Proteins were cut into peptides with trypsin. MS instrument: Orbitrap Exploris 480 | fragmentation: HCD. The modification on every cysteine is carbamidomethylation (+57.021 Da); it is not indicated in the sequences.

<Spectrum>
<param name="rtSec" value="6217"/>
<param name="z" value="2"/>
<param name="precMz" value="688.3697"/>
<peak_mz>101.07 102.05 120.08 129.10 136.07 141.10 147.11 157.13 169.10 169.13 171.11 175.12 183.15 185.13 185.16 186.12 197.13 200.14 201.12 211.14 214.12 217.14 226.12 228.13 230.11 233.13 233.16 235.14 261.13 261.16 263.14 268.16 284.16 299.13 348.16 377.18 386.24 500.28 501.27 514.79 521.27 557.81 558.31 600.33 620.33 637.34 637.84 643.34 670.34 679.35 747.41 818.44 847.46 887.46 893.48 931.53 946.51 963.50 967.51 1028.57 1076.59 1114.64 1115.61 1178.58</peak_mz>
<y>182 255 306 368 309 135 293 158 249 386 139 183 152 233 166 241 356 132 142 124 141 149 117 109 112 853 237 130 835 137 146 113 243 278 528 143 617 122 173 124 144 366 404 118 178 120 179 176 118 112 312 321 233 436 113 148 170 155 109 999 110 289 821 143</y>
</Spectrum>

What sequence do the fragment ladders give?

The precursor at m/z 688.3697 with charge 2+ has a neutral mass of 1374.725 Da.

y fragments, read from the C-terminus, starting with one water and one proton (19.018):
y1 147.11: +128.09 = K
y ion 386.24: +239.13 = an unresolved gap
y ion 501.27: +115.03 = D
y ion 600.33: +99.06 = V
y ion 747.41: +147.08 = F
y ion 818.44: +71.03 = A
y ion 931.53: +113.09 = L/I
y ion 1028.57: +97.04 = P
y ion 1115.61: +87.04 = S
Mass difference, last y ion to MH+: 260.12 = a gap, perhaps L/I + M(+15.99), or P + Y

Starting from a proton (1.007), the b series reads from the N-terminus:
b2 261.13: +260.12 = a gap, perhaps L/I + M(+15.99), or P + Y
b3 348.16: +87.03 = S

So far the sequence reads <gap 260.12>SPLAFVD<gap 239.13>K, with masses in place of the unread parts. Leu and Ile weigh the same, so both are written L.

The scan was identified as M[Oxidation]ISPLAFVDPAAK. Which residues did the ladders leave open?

260.12: M[Oxidation]I, 260.119 by calculation
239.13: PAA, 239.127 by calculation
Its calculated mass is 1374.722 Da, and the precursor gives 1374.725.

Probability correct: 99%
What each peak is: 147.11: y1; 386.24: y4; 501.27: y5; 600.33: y6; 747.41: y7; 818.44: y8; 931.53: y9; 1028.57: y10; 514.79: y10 2+; 1115.61: y11; 558.31: y11 2+; 261.13: b2; 348.16: b3; 129.10: y1-H2O; 200.14: y2-H2O; 201.12: y2-NH3; 197.13: b2-CH4SO; 284.16: b3-CH4SO; 233.13: a2; 141.10: int. PA-CO; 157.13: int. LA-CO; 169.10: int. PA; 183.15: int. PL-CO; 185.13: int. LA; 211.14: int. PL; 643.34: int. PLAFVD; 120.08: imm. F